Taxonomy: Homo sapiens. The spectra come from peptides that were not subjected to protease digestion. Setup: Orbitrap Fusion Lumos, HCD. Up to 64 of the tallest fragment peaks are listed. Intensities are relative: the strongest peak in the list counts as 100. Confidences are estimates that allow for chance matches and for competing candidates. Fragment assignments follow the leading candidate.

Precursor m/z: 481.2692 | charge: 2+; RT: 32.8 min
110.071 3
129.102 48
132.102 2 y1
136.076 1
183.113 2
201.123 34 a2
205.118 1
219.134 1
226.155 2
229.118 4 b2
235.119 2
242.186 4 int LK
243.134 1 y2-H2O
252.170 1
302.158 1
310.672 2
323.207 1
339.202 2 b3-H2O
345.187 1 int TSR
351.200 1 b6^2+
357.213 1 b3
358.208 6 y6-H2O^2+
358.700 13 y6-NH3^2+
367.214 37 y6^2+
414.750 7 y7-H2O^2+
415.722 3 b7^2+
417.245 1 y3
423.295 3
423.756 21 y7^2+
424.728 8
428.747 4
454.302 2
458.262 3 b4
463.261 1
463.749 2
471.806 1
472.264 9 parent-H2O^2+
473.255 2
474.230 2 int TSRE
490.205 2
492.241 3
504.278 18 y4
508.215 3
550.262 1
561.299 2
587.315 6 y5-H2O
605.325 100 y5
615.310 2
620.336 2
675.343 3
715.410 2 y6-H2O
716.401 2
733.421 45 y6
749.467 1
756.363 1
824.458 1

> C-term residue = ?
Leucine or isoleucine, L/I.

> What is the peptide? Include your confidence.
{"DLKTSREL": "secure, 99%"}

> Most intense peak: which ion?
At m/z 605.325: y5, corresponding to the last 5 residues (TSREL), charge 1+.